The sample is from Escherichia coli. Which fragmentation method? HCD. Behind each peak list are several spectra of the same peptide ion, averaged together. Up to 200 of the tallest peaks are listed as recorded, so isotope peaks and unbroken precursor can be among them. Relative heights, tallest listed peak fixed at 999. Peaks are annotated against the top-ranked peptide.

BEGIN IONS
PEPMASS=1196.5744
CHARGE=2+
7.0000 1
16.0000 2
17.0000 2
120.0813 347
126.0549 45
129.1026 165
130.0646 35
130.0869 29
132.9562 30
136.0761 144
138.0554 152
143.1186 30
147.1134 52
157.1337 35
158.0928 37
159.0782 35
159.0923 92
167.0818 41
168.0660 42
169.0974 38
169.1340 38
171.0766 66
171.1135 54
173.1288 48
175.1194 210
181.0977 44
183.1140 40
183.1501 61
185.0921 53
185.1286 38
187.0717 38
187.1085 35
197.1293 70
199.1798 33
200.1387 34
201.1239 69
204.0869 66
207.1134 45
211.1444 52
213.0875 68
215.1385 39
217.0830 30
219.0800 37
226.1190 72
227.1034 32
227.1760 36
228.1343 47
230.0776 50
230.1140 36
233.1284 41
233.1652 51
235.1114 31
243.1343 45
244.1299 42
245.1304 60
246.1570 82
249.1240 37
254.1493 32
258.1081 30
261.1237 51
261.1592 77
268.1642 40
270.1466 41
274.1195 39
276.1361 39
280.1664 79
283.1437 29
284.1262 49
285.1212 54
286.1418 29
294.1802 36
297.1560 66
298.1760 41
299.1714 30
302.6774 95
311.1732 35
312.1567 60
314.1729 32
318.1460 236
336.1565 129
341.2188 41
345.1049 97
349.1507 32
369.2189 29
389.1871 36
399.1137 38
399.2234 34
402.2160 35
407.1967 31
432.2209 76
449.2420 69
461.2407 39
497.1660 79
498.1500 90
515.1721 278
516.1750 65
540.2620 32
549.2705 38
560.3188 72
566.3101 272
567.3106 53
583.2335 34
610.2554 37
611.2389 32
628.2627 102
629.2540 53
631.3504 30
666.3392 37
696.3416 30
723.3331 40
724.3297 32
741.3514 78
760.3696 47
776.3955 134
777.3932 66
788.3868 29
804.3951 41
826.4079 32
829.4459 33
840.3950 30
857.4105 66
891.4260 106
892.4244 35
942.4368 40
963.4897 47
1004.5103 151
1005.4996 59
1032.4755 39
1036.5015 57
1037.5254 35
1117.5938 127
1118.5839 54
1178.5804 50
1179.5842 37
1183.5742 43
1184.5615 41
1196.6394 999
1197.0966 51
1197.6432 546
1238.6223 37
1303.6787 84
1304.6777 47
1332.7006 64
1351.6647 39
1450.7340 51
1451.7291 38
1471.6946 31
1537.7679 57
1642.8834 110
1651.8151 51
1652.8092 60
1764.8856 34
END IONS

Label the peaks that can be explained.
imm F = 120.0813 | y1-NH3 = 158.0928 | imm W = 159.0923 | b2 = 171.0766 | y1 = 175.1194 | y2 = 246.1570 | int(GEA) = 258.1081 | b3 = 285.1212 | int(LLN) = 341.2188 | int(NDD) = 345.1049 | int(NSF) = 349.1507 | y4 = 432.2209 | b5-H2O = 497.1660 | b5-NH3 = 498.1500 | b5 = 515.1721 | b5 M+1 = 516.1750 | y5 = 560.3188 | b6-H2O = 610.2554 | b6-NH3 = 611.2389 | b6 = 628.2627 | b7-H2O = 723.3331 | b7-H2O M+1 = 724.3297 | b7 = 741.3514 | y13-H2O++ = 760.3696 | y7 = 776.3955 | y7 M+1 = 777.3932 | y14++ = 826.4079 | y8 = 891.4260 | y8 M+1 = 892.4244 | b9 = 942.4368 | y9 = 1004.5103 | y9 M+1 = 1005.4996 | y10 = 1117.5938 | y10 M+1 = 1118.5839 | y11 = 1303.6787 | y11 M+1 = 1304.6777 | y12 = 1450.7340 | y12 M+1 = 1451.7291 | y13 = 1537.7679 | y14 = 1651.8151 | y14 M+1 = 1652.8092 | y15 = 1764.8856

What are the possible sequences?
1. [Formyl]-AANDDLLNSFWLLDSEKGEAR (0.99)